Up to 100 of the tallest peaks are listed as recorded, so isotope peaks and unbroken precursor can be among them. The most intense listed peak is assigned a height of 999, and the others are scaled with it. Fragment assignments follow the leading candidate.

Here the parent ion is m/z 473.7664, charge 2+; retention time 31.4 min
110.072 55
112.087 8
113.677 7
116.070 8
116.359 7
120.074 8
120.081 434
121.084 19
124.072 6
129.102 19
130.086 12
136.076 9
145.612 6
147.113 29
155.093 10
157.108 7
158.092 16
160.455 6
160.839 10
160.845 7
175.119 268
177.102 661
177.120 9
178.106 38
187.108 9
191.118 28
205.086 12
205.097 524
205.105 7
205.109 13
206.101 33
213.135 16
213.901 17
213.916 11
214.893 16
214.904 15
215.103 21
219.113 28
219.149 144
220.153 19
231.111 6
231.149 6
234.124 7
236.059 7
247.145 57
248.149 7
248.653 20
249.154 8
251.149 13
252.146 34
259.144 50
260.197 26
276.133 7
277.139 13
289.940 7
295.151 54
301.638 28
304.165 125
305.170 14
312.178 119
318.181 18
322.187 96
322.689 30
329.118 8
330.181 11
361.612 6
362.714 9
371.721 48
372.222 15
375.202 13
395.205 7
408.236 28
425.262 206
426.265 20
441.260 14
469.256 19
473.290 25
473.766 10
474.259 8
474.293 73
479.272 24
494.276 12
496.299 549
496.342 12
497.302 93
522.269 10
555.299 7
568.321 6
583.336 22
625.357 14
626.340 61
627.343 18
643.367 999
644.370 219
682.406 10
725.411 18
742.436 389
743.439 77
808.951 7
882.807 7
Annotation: y1 (175.119) | y2 (312.178) | y3 (425.262) | y4 (496.299) | y4++ (248.653) | y5 (643.367) | y5++ (322.187) | y6 (742.436) | y6++ (371.721) | b2 (205.097) | b3 (304.165) | b5 (522.269) | y1-H2O (157.108) | y1-NH3 (158.092) | y2-NH3 (295.151) | y3-NH3 (408.236) | y4-NH3 (479.272) | y5-NH3 (626.340) | y6-NH3 (725.411) | a2 (177.102) | a5 (494.276) | parent++ (473.766) | int(FA-CO) (191.118) | int(FA) (219.113) | int(FV-CO) (219.149) | int(FV) (247.145) | int(LH) (251.149) | int(VFA) (318.181) | int(FALH) (469.256) | H immonium (110.072) | R-NH3 immonium (112.087) | F immonium (120.081) | F immonium isotope (121.084) | a2 isotope (178.106) | b2 isotope (206.101) | int(FV-CO) isotope (220.153) | int(FV) isotope (248.149) | y4++ isotope (249.154) | b3 isotope (305.170) | y5++ isotope (322.689) | y6++ isotope (372.222) | y3 isotope (426.265) | y4 isotope (497.302) | y5-NH3 isotope (627.343) | y5 isotope (644.370) | y6 isotope (743.439)
Sequence: GFVFALHR - secure
PTMs: none
Molecular formula: C46H67N13O9
Theoretical neutral mass: 945.5185 Da
Explained intensity: 88%
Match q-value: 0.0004
Measured neutral mass: 945.518 Da
Residues whose order the peaks leave open: G1-F2

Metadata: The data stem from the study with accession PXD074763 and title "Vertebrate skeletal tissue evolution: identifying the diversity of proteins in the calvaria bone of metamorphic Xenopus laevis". Organism of origin: Xenopus laevis. Recorded for this sample: material: calvaria bone (frontoparietal); time: stage NF60 (metamorphic tadpole). Proteolysis: trypsin. The instrument in this experiment was Q Exactive HF-X; ions were fragmented by HCD.